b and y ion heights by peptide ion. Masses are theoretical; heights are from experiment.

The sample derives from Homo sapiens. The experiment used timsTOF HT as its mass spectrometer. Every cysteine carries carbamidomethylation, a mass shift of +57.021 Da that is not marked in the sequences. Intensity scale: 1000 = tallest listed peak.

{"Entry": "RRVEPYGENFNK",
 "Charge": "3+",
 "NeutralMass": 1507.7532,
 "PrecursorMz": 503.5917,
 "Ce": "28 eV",
 "ms2": [[261.156, 384, "y2"], [271.164, 1000, "b4²⁺"], [401.222, 508, "b6²⁺"], [429.733, 487, "b7²⁺"], [436.201, 357, "y7²⁺"], [494.254, 341, "b8²⁺"], [551.275, 459, "b9²⁺"], [624.810, 519, "b10²⁺"], [681.831, 497, "b11²⁺"], [708.331, 454, "y6"], [1101.544, 368, "b9"]]}

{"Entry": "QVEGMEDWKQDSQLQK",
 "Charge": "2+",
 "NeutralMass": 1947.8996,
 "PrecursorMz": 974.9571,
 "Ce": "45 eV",
 "ms2": [[228.134, 636, "b2"], [357.177, 1000, "b3"], [388.255, 565, "y3"], [516.314, 596, "y4"], [545.239, 565, "b5"], [603.346, 414, "y5"], [718.373, 667, "y6"], [789.308, 344, "b7"], [846.432, 323, "y7"], [974.527, 424, "y8"], [1160.606, 939, "y9"], [1231.541, 354, "b10"]]}

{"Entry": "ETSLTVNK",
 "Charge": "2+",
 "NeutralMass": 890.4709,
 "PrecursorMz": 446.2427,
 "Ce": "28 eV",
 "ms2": [[261.156, 1000, "y2"], [360.224, 596, "y3"], [461.272, 990, "y4"], [574.356, 452, "y5"], [661.388, 385, "y6"], [762.436, 317, "y7"]]}

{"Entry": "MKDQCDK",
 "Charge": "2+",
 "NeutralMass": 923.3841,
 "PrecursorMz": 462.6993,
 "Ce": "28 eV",
 "ms2": [[375.170, 1000, "b3"], [422.170, 708, "y3"], [550.229, 508, "y4"], [665.256, 738, "y5"], [778.286, 508, "b6"], [793.351, 662, "y6"]]}